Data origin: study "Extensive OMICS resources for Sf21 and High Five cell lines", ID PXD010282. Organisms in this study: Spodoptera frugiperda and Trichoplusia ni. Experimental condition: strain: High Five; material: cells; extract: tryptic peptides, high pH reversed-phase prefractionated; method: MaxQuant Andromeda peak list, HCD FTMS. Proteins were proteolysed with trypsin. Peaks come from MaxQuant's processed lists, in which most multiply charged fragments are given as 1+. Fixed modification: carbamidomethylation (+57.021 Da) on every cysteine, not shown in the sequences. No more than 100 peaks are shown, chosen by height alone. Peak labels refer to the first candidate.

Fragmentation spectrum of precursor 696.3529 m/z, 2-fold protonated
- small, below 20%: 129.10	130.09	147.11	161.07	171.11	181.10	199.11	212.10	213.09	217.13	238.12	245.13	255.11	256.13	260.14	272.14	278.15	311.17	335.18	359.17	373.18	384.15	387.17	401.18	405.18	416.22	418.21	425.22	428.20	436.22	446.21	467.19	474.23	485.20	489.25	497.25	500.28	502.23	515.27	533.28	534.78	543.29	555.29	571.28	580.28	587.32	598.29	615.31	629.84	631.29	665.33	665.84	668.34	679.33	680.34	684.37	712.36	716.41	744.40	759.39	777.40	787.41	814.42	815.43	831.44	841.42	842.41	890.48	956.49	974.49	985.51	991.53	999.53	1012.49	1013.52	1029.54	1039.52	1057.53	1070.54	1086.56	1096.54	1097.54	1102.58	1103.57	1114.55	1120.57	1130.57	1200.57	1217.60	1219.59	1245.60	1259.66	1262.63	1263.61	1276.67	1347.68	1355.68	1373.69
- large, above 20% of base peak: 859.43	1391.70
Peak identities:
y1 +K	147.11
y2 +M	278.15
y3 +G	335.18
y4 +T	436.22
y5 +P	533.28
y6 +F	680.34
y7 +P	777.40
y8 +L	890.48
y9 +T	991.53
y10 +E	1120.57
y11 +R	1276.67
b2 +DR	272.14
b3 +E	401.18
b4 +T	502.23
b5 +L	615.31
b6 +P	712.36
b7 +F	859.43
b8 +P	956.49
b9 +T	1057.53
b10 +G	1114.55
b11 +M	1245.60
y1-18	129.10
y1-17	130.09
y2-18	260.14
y4-18	418.21
y5-18	515.27
y7-18	759.39
y11-17	1259.66
y11-18^2	629.84
b2-17	255.11
b3-17	384.15
b4-17	485.20
b5-17	598.29
b7-18	841.42
b7-17	842.41
b9-18	1039.52
b10-18	1096.54
a3	373.18
a4	474.23
a5	587.32
a6	684.37
a7	831.44
a9	1029.54
a10	1086.56
a11	1217.60
prec	1391.70
internal PT-28	171.11
internal PT-18	181.10
internal PT	199.11
internal PF-28	217.13
internal PTG-18	238.12
internal PF	245.13
internal PTG	256.13
internal PTGM	387.17
internal RETL	500.28
internal PFPTGM	631.29
Leading candidate: DRETLPFPTGMK
Reliability: 0.99
Also possible: -
Mods: none | Theoretical neutral mass: 1390.6915 Da | Explained intensity: 89% | Bond coverage: 11 of 11 | Protein: Uncharacterized protein LOC113494674 (LOC113494674, A0A7E5VKN5) | Measured neutral mass: 1390.691 Da